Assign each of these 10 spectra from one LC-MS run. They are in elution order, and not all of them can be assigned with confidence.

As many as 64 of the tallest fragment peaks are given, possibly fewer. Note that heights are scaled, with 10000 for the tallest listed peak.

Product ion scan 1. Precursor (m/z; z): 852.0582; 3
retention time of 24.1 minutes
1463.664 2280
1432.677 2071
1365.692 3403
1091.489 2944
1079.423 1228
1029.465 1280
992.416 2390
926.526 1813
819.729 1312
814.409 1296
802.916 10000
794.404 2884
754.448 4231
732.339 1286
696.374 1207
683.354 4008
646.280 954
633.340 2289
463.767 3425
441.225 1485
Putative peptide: RSSQPS[Phospho]PTAVPASDS[Phospho]PPTKQEVK (confidence 15%); or RSS[Phospho]QPSPTAVPASDS[Phospho]PPTKQEVK (confidence 15%); or RS[Phospho]SQPSPTAVPASDS[Phospho]PPTKQEVK (confidence 15%); or anything else (confidence 55%)
Same sequence; the site is what is uncertain.
Neutral mass: 2553.153 Da
Fragment ions (best match): 683.354 y13-H3PO4++; 463.767 y8++; 1365.692 y13-H3PO4; 1091.489 b10; 992.416 b9; 1463.664 y13; 926.526 y8; 732.339 y13++

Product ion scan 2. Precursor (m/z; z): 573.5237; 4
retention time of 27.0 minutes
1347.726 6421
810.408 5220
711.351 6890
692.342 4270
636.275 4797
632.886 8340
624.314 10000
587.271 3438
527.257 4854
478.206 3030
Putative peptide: KSES[Phospho]PFRETEPLVSPHQDK (confidence 65%); or KS[Phospho]ESPFRETEPLVSPHQDK (confidence 15%); or KSESPFRET[Phospho]EPLVSPHQDK (confidence 5%)
Same sequence; the site is what is uncertain.
Organism: Homo sapiens
Neutral mass: 2290.066 Da
Fragment ions (best match): 624.314 y5; 711.351 y6; 810.408 y7; 527.257 y4; 636.275 b10++; 692.342 b12-H3PO4++; 587.271 b10-H3PO4++; 478.206 internal PHQD

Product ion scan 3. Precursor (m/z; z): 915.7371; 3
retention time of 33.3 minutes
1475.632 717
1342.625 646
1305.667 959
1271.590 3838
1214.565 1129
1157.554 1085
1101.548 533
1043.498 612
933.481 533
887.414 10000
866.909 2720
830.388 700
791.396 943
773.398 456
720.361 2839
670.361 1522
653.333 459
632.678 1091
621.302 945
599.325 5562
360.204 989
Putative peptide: SAAGS[Phospho]PPAVAAAGSGNGAGGGGGVGC[Carbamidomethyl]APAAGAGR (confidence 60%); or S[Phospho]AAGSPPAVAAAGSGNGAGGGGGVGC[Carbamidomethyl]APAAGAGR (confidence 25%)
Same sequence; the site is what is uncertain.
Organism: Homo sapiens
Neutral mass: 2744.189 Da
Fragment ions (best match): 887.414 y10; 599.325 y7; 1271.590 y16; 720.361 b9-H3PO4; 670.361 y8; 1214.565 y15; 1157.554 y14; 621.302 b8-H3PO4; 791.396 b10-H3PO4; 830.388 y9; 1342.625 y17; 1043.498 y12; 933.481 b12-H3PO4; 653.333 y8-NH3

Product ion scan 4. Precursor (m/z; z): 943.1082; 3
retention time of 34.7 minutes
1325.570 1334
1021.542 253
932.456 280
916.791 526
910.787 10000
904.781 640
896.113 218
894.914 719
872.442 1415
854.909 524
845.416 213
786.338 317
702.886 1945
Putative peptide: DGGGVRDEGPAAAGDGLGRPLGPT[Phospho]PSQSR (confidence 30%); or DGGGVRDEGPAAAGDGLGRPLGPTPSQS[Phospho]R (confidence 15%); or DGGGVRDEGPAAAGDGLGRPLGPTPS[Phospho]QSR (confidence 15%); or anything else (confidence 40%)
Same sequence; the site is what is uncertain.
Neutral mass: 2826.303 Da
Fragment ions (best match): 702.886 y14-H3PO4++; 1325.570 b15; 894.914 b20-NH3++; 854.909 b19++; 786.338 b8; 1021.542 y10-H3PO4

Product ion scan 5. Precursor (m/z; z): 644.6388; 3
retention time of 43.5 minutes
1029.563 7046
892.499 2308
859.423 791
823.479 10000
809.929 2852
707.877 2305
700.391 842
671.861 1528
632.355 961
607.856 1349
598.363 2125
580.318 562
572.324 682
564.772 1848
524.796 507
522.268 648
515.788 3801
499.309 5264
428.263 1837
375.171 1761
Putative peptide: TDGFAEAIHS[Phospho]PQVAGVPR (confidence 90%)
Modified residues: phosphorylation on S10
Precursor error: +0.4 ppm
Organism: Homo sapiens
Neutral mass: 1930.895 Da
Order not fixed by the main ion series: T1-S10, P11-Q12, G15-R18
Fragment ions: 823.479 y8; 1029.563 y10-H3PO4; 499.309 y5; 892.499 y9-H3PO4; 598.363 y6; 428.263 y4; 671.861 y13-H3PO4++

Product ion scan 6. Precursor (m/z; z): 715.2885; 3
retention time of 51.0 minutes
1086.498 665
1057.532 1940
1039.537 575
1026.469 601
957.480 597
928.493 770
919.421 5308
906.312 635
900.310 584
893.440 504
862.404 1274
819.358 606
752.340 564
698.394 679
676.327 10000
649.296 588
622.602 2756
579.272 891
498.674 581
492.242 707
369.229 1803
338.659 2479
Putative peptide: EHS[Phospho]PYGPS[Phospho]PLGWPSSETR (confidence 65%); or EHSPY[Phospho]GPS[Phospho]PLGWPSSETR (confidence 10%); or EHS[Phospho]PY[Phospho]GPSPLGWPSSETR (confidence 10%)
Same sequence; the site is what is uncertain.
Organism: Homo sapiens
Neutral mass: 2142.844 Da
Fragment ions (best match): 676.327 y6; 919.421 y8; 862.404 y7; 579.272 y5; 492.242 y4

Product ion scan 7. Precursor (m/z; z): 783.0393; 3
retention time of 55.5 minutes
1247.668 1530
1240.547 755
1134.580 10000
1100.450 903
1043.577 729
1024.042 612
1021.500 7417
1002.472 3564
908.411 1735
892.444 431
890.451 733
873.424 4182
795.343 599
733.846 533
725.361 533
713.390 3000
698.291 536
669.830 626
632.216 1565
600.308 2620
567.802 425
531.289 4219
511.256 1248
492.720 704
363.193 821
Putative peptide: IIGVHQEDELLEC[Carbamidomethyl]LS[Phospho]PATSR (confidence 90%)
Modified residues: carbamidomethylation on C13 and phosphorylation on S15
Precursor error: +1.4 ppm
Organism: Homo sapiens
Neutral mass: 2346.096 Da
Order not fixed by the main ion series: I1-D8, E12-L14, P16-A17, T18-R20
Fragment ions: 1134.580 b10; 1021.500 b9; 531.289 y5; 873.424 y8-H3PO4; 1002.472 y9-H3PO4; 713.390 y7-H3PO4; 600.308 y6-H3PO4; 1247.668 b11; 511.256 b9++; 1100.450 y9; 363.193 y3; 698.291 y6; 892.444 b8; 567.802 b10++

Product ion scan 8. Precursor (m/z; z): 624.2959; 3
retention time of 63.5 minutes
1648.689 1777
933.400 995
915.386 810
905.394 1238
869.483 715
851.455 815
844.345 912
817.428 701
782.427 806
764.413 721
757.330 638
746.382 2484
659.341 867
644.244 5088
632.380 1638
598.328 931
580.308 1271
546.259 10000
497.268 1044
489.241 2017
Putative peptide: NMPGLSAATLASLGGTSS[Phospho]R (confidence 35%); or NMPGLSAATLASLGGTS[Phospho]SR (confidence 35%); or NMPGLSAATLASLGGT[Phospho]SSR (confidence 20%)
Same sequence; the site is what is uncertain.
Organism: Homo sapiens
Neutral mass: 1869.866 Da
Fragment ions (best match): 546.259 y6-H3PO4; 644.244 y6; 746.382 y8-H3PO4; 489.241 y5-H3PO4; 497.268 internal PGLSAA; 844.345 y8; 659.341 y7-H3PO4; 915.386 y9; 764.413 y17-H3PO4++; 817.428 y9-H3PO4; 757.330 y7

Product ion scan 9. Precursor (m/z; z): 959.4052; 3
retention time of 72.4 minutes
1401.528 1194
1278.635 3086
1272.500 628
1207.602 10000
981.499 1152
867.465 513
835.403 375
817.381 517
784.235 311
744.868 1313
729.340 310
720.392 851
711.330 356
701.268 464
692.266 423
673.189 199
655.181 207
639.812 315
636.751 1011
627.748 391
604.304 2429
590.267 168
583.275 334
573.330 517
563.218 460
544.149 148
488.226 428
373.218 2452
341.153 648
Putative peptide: QITQEEDDS[Phospho]DEEVAPENFFSLPEK (confidence 90%)
Modified residues: phosphorylation on S9
Precursor error: -0.8 ppm
Organism: Homo sapiens
Neutral mass: 2875.194 Da
Order not fixed by the main ion series: Q1-E6, D7-V13, P15-E16, S20-K24
Fragment ions: 1207.602 y10; 1278.635 y11; 604.304 y10++; 744.868 y13-H2O++; 1401.528 b12-H3PO4; 981.499 y8; 720.392 y6; 1272.500 b11-H3PO4; 573.330 y5; 867.465 y7; 711.330 b6-H2O; 583.275 b5-NH3; 639.812 y11++; 729.340 b6

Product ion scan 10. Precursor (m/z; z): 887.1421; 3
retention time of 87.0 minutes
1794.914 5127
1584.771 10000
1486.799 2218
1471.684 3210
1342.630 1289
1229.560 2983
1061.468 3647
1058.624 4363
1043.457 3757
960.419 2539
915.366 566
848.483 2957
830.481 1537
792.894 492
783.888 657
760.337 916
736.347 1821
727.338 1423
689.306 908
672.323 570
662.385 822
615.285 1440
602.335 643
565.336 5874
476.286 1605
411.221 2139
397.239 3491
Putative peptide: not identified
Neutral mass: 2658.404 Da

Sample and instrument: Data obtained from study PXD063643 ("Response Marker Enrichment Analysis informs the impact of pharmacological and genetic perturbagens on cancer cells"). Derived from Homo sapiens. This study builds and validates an enrichment method, Response Marker Enrichment Analysis, for inferring the effects of drugs on cancer cells from proteomics data. In this phosphoproteomics set, three acute myeloid leukaemia cell lines (P31/FUJ, MV4-11, HL-60) were treated with cytarabine for 2, 6 or 24 hours or left as controls, in triplicate, to build compound activity marker signatures. Experimental condition: strain: HL-60; material: acute myeloid leukaemia cell line cells; health: acute myeloid leukaemia; extract: phosphopeptide enrichment (TiO2). Enzymatic digestion was performed using trypsin. The data come from Q Exactive.